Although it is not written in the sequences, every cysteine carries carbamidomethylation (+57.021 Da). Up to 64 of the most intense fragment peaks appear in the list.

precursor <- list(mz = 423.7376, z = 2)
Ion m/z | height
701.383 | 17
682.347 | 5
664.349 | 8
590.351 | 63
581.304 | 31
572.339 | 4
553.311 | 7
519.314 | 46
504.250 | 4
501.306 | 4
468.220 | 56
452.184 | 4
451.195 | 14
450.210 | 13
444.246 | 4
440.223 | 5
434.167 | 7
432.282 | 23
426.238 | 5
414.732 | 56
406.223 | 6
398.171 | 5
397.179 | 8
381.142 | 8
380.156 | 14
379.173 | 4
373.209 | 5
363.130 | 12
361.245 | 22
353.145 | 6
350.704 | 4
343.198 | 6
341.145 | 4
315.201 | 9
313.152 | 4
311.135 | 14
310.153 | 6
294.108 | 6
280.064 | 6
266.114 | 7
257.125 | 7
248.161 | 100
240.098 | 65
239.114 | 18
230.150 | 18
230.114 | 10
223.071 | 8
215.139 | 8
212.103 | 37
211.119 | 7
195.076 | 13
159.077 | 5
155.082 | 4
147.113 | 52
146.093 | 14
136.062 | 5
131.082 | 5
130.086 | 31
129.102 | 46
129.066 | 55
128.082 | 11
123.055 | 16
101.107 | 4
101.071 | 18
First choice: QQASAITK
Reliability: 99%
Mods: none; Formula: C35H63N11O13; Calculated mass: 845.4607 Da; Precursor mass error: -0.0 ppm; Explained intensity: 73%; Bond coverage: 6 of 7; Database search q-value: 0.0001; Source protein: Myozenin-2 (Myoz2, Q9JJW5); Species: Mus musculus; Order taken from the database: none
Peak identities: 101.071 = a1, 101.107 = Imm-K, 129.102 = y1-H2O, 130.086 = y1-NH3, 131.082 = internal-AS-CO, 147.113 = y1, 159.077 = internal-AS, 212.103 = internal-ASA-H2O, 215.139 = internal-IT, 230.114 = internal-ASA, 230.150 = y2-H2O, 239.114 = b2-H2O, 240.098 = b2-NH3, 248.161 = y2, 257.125 = b2, 310.153 = b3-H2O, 311.135 = b3-NH3, 343.198 = internal-ASAI, 350.704 = y7-H2O²⁺, 361.245 = y3, 373.209 = internal-SAIT, 397.179 = b4-H2O, 398.171 = b4-NH3, 414.732 = precursor-H2O²⁺, 432.282 = y4, 468.220 = b5-H2O, 501.306 = y5-H2O, 519.314 = y5, 572.339 = y6-H2O, 581.304 = b6-H2O, 590.351 = y6, 682.347 = b7-H2O, 701.383 = y7-NH3

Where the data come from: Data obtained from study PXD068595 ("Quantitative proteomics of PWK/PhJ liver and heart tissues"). Sample source (organism): Mus musculus. The sample: strain: PWK/PhJ; material: heart. Cleaved with trypsin. MS instrument: Orbitrap Exploris 480 | fragmentation: HCD.